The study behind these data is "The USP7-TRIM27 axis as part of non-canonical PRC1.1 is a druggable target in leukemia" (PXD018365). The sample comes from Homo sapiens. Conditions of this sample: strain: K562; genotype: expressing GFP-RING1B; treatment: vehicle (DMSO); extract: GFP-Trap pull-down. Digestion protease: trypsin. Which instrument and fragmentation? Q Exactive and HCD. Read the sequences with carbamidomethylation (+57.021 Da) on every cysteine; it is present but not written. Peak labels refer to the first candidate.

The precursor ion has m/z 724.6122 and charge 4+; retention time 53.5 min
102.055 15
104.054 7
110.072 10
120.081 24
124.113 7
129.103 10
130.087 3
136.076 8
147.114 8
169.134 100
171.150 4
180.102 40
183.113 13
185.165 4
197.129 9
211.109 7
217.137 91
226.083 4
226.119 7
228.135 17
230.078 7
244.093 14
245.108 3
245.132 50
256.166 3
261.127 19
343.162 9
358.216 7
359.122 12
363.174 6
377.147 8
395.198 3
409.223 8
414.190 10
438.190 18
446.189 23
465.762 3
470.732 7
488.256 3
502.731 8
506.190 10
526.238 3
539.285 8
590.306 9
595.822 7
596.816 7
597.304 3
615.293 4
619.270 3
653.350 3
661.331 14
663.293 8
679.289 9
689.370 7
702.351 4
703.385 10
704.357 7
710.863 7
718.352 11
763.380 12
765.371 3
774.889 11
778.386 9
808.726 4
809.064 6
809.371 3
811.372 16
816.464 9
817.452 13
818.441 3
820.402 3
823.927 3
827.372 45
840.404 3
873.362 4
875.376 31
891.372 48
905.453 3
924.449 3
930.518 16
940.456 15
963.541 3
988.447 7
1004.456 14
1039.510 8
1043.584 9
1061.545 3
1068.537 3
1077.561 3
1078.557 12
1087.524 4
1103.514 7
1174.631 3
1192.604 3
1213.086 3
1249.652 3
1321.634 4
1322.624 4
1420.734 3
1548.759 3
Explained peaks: immonium E (102.055); immonium M (104.054); immonium H (110.072); immonium F (120.081); y1-H2O (129.103); y1-NH3 (130.087); y1 (147.114); a2 (217.137); b2 (245.132); internal NEV (343.162); b3 (358.216); internal DNE (359.122); internal FDN (377.147); y3 (395.198); y7-CH4SO++ (414.190); y7++ (446.189); y8-CH4SO++ (470.732); y8++ (502.731); internal FDNE (506.190); internal PQHVQ (590.306); y5-CH4SO (615.293); y5 (679.289); internal PQHVQL (703.385); y20+++ (808.726); y20+++ isotope (809.064); b14-NH3++ (823.927); y7-CH4SO (827.372); y7-H2O (873.362); y7 (891.372); y8-CH4SO (940.456); y8 (1004.456); b9 (1061.545); y9 (1103.514); b10 (1174.631)
Interpretation: LMLNPQHVQLLFDNEVLPDHM[Oxidation]TM[Oxidation]K
Match confidence: very likely, 85%
Formula: C127H203N33O38S3
Monoisotopic mass: 2894.4129 Da
Precursor error: +2.3 ppm
Explained intensity: 45%
Source protein: Polycomb group RING finger protein 1 (PCGF1, Q9BSM1)
Residues: 211-234
Species: Homo sapiens
Measured neutral mass: 2894.420 Da